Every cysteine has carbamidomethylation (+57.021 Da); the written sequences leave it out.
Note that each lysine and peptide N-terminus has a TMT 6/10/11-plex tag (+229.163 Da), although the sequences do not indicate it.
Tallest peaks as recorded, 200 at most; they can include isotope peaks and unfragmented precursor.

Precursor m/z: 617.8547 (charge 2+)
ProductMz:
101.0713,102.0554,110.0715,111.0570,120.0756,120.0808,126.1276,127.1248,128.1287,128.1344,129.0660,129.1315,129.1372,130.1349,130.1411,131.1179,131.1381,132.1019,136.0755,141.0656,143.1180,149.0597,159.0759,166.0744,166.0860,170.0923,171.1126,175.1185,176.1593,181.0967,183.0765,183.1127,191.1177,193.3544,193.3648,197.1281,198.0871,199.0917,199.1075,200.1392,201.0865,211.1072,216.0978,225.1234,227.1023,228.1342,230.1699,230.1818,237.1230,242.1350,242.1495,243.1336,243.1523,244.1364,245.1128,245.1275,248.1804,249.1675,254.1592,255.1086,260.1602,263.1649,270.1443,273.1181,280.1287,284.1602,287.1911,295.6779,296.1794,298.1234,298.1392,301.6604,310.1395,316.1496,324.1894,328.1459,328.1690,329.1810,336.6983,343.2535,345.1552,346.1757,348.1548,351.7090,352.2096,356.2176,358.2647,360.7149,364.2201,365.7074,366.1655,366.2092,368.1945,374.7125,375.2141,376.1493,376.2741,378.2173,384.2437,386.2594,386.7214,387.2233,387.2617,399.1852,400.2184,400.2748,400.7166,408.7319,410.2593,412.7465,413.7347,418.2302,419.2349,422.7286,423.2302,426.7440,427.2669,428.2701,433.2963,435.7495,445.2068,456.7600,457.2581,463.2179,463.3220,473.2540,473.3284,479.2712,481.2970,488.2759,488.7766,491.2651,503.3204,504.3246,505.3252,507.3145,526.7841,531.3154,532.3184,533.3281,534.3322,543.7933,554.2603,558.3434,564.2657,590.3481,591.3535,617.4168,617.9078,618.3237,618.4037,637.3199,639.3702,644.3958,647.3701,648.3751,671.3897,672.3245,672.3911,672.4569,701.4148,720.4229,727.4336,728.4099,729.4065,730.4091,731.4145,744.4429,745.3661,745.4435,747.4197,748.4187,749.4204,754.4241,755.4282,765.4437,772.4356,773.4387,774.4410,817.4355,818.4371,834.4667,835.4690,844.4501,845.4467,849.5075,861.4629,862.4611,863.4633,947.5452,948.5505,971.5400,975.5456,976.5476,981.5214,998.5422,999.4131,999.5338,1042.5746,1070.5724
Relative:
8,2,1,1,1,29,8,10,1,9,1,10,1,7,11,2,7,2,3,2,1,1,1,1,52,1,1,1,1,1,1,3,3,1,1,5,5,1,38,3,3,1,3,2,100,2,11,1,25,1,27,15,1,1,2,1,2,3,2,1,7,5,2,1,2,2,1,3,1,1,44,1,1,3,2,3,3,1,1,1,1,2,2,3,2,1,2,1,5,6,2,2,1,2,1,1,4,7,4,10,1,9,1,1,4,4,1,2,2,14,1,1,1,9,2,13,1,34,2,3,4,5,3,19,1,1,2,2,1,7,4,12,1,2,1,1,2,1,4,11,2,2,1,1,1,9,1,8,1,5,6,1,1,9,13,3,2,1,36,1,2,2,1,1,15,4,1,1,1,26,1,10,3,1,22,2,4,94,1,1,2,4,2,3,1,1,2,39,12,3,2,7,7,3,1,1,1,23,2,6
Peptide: GVFGGTNLQL
Probability correct: 99%
PTMs: only the fixed ones; Precursor mass error: +2.3 ppm; Intensity explained: 26%; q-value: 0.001; Protein: Phosphoenolpyruvate synthase (DQK91_06945, A0A6P1ZK04); Residues: 920-929; Residues the ladder does not order: none
Fragment matches: immonium Q 101.0713; immonium F 120.0808; tag reporter 126.1276; tag reporter 127.1248; tag reporter 128.1287; tag reporter 128.1344; tag reporter 129.1315; tag reporter 129.1372; tag reporter 130.1349; tag reporter 130.1411; tag reporter 131.1381; y1 132.1019; tag ion 230.1699; y2-H2O 242.1495; y2-NH3 243.1336; y2-H2O isotope 243.1523; y2-NH3 isotope 244.1364; y2 260.1602; b1 287.1911; y3-NH3 356.2176; a2 358.2647; b2 386.2594; b2 isotope 387.2617; b3 533.3281; b3 isotope 534.3322; b4 590.3481; b4 isotope 591.3535; b5 647.3701; b5 isotope 648.3751; a6 720.4229; b6 748.4187; b6 isotope 749.4204; a7 834.4667; a7 isotope 835.4690; b7-H2O 844.4501; b7-H2O isotope 845.4467; b7 862.4611; b7 isotope 863.4633; a8 947.5452; a8 isotope 948.5505; b8 975.5456; b8 isotope 976.5476

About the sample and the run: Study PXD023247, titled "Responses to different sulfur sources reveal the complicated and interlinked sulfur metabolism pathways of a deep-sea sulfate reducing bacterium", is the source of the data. The biological material was derived from Oceanidesulfovibrio marinus. Sample details: run type: fraction series; strain: CS1; material: cells. Digest: trypsin. Instrument = Q Exactive Plus; fragmentation = HCD.